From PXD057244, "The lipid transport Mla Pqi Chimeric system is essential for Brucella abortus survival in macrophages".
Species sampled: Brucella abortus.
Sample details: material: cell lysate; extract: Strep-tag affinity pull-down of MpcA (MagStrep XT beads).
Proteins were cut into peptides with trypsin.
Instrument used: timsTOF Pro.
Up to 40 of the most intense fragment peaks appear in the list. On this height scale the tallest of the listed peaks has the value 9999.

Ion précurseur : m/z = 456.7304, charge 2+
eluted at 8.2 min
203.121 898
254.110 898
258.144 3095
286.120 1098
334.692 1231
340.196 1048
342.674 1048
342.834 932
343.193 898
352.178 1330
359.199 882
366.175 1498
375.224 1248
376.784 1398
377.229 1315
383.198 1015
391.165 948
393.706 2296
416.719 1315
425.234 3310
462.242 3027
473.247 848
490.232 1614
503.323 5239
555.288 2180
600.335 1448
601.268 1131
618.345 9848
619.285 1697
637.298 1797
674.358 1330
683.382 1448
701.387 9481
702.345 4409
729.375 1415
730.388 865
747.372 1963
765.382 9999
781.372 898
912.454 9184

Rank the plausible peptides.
{"FM[+15.9949]DKVEK": "99%"}

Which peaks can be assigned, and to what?
375.22: y3, 503.32: y4, 618.35: y5, 765.38: y6, 383.20: y6 2+, 637.30: b5, 258.14: y2-H2O, 600.34: y5-H2O, 701.39: y6-CH4SO, 747.37: y6-H2O, 619.29: b5-H2O, 702.35: b6-CH4SO, 912.45: prec, 391.17: internal-M[+15.9949]DK, 490.23: internal-M[+15.9949]DKV